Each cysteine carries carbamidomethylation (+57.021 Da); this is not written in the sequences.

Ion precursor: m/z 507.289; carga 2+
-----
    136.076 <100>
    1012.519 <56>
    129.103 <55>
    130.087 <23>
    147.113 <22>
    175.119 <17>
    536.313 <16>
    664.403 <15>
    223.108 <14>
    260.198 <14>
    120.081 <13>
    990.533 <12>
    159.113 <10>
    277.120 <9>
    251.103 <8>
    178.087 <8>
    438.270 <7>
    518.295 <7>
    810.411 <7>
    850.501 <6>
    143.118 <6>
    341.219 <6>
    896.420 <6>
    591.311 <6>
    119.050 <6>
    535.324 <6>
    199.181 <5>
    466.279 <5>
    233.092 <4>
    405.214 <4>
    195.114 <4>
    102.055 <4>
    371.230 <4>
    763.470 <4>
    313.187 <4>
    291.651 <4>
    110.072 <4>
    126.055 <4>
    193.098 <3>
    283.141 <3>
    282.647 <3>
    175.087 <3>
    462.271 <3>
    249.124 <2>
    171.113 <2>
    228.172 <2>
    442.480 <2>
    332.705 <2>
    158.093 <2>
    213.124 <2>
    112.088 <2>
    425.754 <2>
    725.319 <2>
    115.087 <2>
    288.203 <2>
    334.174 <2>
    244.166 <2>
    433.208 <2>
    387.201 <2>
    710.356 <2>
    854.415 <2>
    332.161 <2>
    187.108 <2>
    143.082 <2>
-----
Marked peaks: 102.055: immonium E | 120.081: immonium F | 129.103: y1-H2O | 130.087: y1-NH3 | 136.076: immonium Y | 147.113: y1 | 159.113: int(SV-CO) | 187.108: int(SV) | 223.108: a2 | 228.172: int(VK) | 233.092: b2-H2O | 249.124: int(FE-CO) | 251.103: b2 | 260.198: y2 | 277.120: int(FE) | 332.161: b3-H2O | 332.705: y5²⁺ | 371.230: y3-H2O | 387.201: int(KFE-H2O) | 405.214: int(KFE) | 425.754: y7²⁺ | 462.271: int(SVKF) | 518.295: y4-H2O | 536.313: y4 | 664.403: y5 | 763.470: y6 | 850.501: y7
Best match: YSVKFEIK
P(correct): 0.99
Other candidates: none found
Elemental formula: C49H76N10O13
Calculated mass: 1012.5593 Da
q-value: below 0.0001
Protein match: 34 kDa membrane antigen (tpd, A0A0B7H054)
Location: 162-169
Measured neutral mass: 1012.563 Da

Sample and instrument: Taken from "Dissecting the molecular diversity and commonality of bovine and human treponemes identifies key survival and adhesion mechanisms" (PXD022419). The sample: material: cell pellet. Digest: trypsin. Mass spectrometer: Q Exactive.